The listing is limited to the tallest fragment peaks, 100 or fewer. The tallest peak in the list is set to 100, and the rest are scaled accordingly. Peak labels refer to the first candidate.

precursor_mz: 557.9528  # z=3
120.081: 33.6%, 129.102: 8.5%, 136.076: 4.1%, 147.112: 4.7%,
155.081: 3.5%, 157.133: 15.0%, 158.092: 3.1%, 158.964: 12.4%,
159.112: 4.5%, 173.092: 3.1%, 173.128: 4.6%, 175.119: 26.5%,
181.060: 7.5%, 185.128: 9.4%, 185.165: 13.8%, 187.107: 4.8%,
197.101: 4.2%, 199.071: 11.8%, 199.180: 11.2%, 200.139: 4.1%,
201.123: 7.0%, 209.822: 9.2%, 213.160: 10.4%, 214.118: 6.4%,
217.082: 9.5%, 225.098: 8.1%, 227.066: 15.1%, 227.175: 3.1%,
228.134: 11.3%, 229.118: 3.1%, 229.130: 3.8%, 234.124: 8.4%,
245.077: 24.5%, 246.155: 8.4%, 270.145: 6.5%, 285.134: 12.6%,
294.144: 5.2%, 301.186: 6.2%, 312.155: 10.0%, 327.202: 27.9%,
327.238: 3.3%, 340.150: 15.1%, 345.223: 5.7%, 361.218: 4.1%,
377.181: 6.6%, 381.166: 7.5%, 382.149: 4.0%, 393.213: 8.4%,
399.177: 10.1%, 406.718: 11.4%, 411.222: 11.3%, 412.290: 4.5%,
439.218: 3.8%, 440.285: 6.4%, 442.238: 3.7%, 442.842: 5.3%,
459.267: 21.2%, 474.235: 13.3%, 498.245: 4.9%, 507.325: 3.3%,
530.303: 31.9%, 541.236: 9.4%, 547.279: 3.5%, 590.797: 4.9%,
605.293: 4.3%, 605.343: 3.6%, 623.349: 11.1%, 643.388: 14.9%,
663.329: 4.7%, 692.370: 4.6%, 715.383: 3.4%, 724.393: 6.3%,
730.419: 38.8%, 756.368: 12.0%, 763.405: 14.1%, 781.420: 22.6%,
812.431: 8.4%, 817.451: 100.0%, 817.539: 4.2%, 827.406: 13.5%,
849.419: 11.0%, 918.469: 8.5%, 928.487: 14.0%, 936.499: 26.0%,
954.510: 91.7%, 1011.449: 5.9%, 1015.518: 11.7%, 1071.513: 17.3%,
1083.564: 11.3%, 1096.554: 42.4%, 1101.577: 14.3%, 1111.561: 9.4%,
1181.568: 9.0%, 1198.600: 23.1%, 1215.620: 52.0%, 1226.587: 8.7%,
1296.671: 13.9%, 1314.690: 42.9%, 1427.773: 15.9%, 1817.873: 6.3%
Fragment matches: 175.12 [y1]; 246.16 [y2]; 345.22 [y3]; 459.27 [y4]; 530.30 [y5]; 643.39 [y6]; 730.42 [y7]; 817.45 [y8]; 954.51 [y9]; 1101.58 [y10]; 1215.62 [y11]; 1314.69 [y12]; 1427.77 [y13]; 245.08 [b2]; 158.09 [y1-NH3]; 229.13 [y2-NH3]; 442.24 [y4-NH3]; 936.50 [y9-H2O]; 1083.56 [y10-H2O]; 1198.60 [y11-NH3]; 1296.67 [y12-H2O]; 227.07 [b2-H2O]; 340.15 [b3-H2O]; 439.22 [b4-H2O]; 1011.45 [b9-H2O]; 217.08 [a2]; 157.13 [internal LA-CO]; 173.13 [internal SL-CO]; 185.13 [internal LA]; 185.17 [internal LV-CO]; 197.10 [internal HS-CO]; 201.12 [internal SL]; 213.16 [internal LV]; 214.12 [internal VN]; 225.10 [internal HS]; 229.12 [internal DL]; 285.13 [internal FH]; 327.20 [internal LVN]; 399.18 [internal NFH]; 498.25 [internal VNFH]; 120.08 [imm(F)]
Possible peptides:
  EDLVNFHSSLANVAR [0.99]
Molecular formula: C72H114N22O24
Precursor error: -0.6 ppm
Intensity explained: 61%
Bonds covered: 13 of 14
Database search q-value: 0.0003
From protein: Archaeal/vacuolar-type H+-ATPase subunit C (NCAV_0071, A0A2K5ANQ3)
Position in protein: 72-86
Organism: Candidatus Nitrosocaldus
Observed mass: 1670.837 Da
Residues the ladder does not order: E1-D2

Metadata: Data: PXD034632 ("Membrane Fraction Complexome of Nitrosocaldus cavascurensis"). Biological source: Candidatus Nitrosocaldus cavascurensis. Sample details: material: cell membrane fraction; medium: freshwater medium with 1 mM ammonium chloride and 1 mM pyruvate; setting: bioreactor batch culture at 68 °C, pH 7.0; extract: n-dodecyl-beta-D-maltoside solubilized membrane proteins, blue-native PAGE gel bands. Proteins were subjected to digestion with trypsin. Spectrometer: Q Exactive HF. Multiply charged fragments may be listed at their singly charged m/z, since the data were charge-deconvoluted.